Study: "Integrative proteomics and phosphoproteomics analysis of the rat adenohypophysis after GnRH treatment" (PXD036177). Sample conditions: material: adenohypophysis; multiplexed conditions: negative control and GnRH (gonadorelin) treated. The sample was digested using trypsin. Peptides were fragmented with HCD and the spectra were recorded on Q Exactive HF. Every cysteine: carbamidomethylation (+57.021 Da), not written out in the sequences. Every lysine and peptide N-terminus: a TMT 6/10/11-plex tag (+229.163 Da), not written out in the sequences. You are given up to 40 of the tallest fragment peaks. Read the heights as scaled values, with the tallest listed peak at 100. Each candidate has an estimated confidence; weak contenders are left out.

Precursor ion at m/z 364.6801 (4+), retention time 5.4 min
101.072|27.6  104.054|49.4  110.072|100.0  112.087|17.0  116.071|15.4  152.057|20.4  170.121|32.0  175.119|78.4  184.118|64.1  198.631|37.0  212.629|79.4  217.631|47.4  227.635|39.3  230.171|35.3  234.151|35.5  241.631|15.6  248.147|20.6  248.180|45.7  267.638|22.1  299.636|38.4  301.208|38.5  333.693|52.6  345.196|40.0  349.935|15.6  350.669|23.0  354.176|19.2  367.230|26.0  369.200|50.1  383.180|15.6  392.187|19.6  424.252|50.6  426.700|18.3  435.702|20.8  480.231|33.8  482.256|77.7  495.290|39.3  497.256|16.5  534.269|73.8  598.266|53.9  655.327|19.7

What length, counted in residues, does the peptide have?
11 residues.

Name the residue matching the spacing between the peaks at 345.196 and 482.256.
Gap: 137.060 | Match: histidine (H) | Residue mass: 137.059

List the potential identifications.
DHMSTSAQGHR (0.99)

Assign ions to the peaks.
175.119: y1, 369.200: y3, 497.256: y4, 655.327: y6, 345.196: b1, 482.256: b2, 241.631: b2²⁺, 350.669: b4²⁺, 480.231: b7²⁺, 392.187: b5-H2O²⁺, 435.702: b6-H2O²⁺, 101.072: immonium Q, 104.054: immonium M, 110.072: immonium H, 112.087: immonium R-NH3, 230.171: tag ion